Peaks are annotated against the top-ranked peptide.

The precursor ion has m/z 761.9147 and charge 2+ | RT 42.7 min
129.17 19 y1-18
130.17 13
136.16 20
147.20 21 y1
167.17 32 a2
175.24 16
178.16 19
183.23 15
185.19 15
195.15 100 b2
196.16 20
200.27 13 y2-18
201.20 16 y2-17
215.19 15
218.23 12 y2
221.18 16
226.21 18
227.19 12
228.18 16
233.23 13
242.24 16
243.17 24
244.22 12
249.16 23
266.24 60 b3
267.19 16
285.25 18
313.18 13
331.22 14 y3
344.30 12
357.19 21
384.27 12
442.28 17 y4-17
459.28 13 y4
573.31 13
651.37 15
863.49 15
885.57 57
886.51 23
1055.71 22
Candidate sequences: {"GHALDDLSAALQLAK": "high"}
Modifications: none
Formula: C66H111N19O22
Monoisotopic mass: 1521.8151 Da
Error: -0.2 ppm
Precursor neutral mass: 1521.815 Da

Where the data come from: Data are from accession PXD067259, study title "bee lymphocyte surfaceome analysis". Sample source (organism): Apis mellifera. Recorded for this sample: material: hemocytes; extract: cell-surface tryptic shaving peptides. For digestion, trypsin was used. Instrument: Orbitrap Exploris 240, HCD. MS2 resolution: low (0.5 m/z tolerance).